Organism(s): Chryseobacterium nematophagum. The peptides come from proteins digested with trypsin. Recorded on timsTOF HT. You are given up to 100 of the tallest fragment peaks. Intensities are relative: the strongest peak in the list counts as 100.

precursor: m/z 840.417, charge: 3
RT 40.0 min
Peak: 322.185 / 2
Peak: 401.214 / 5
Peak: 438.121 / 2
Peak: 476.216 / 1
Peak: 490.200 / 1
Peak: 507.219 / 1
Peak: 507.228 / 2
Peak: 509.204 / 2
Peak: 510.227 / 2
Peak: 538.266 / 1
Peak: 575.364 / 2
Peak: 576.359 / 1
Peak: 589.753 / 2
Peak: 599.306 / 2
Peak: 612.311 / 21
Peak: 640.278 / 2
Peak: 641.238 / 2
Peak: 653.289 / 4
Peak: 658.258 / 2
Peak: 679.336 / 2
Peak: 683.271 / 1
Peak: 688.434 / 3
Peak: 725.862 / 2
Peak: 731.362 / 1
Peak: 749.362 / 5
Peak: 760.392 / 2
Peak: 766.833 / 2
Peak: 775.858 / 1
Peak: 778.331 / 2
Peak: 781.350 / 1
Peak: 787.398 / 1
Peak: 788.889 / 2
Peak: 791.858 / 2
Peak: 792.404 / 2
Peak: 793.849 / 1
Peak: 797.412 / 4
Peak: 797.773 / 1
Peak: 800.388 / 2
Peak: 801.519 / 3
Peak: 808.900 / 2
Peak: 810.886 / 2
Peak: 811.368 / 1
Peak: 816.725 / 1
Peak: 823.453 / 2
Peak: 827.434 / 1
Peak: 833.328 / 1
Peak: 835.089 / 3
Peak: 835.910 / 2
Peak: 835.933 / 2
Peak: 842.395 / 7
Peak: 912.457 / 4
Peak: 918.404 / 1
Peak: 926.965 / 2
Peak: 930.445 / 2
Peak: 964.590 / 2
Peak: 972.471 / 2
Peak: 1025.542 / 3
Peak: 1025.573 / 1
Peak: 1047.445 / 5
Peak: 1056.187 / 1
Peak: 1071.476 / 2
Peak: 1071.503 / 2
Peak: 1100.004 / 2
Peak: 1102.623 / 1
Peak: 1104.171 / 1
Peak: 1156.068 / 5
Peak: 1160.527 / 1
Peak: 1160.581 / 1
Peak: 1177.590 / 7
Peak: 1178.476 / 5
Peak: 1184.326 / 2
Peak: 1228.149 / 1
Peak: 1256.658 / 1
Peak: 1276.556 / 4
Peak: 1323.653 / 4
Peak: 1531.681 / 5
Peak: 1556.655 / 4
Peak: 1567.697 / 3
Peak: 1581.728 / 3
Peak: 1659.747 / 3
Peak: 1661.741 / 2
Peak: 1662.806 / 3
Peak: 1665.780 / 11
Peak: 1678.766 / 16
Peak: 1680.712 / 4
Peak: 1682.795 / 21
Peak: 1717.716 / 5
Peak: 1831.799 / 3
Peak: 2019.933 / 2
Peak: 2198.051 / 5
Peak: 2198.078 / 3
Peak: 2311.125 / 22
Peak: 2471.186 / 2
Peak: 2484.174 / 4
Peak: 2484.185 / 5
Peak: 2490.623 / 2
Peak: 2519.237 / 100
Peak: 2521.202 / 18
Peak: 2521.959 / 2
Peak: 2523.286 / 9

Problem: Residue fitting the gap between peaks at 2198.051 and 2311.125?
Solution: The spacing comes out at 113.074. That corresponds to leucine or isoleucine (L/I), residue mass 113.084.

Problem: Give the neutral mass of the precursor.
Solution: 2518.229 Da, which is the difference m/z − 1.00728 multiplied by 3.

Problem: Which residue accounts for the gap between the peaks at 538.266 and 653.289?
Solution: That is a gap of 115.023, so it matches aspartate (D) (residue mass 115.027).

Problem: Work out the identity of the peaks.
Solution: 322.185 is b3 | 538.266 is b5 | 589.753 is b10^2+ | 653.289 is b6 | 688.434 is y6 | 778.331 is b13^2+ | 781.350 is b7 | 792.404 is y13-18^2+ | 801.519 is y7 | 918.404 is b8 | 964.590 is y8 | 1047.445 is b9 | 1156.068 is y19^2+ | 1178.476 is b10 | 1831.799 is b15 | 2198.051 is y18 | 2311.125 is y19 | 2519.237 is prec

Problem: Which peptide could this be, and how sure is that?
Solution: AHLTDDQHQ[+0.9840]MVYDYLISVNKK
ID confidence: 98%
Could also be: none

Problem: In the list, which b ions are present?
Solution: b3, b5, b6, b7, b8, b9, b10, b13 and b15.

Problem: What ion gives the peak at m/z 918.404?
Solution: Ion: b8. m/z: 918.404. Corresponds to the first 8 residues (AHLTDDQH), charge 1+.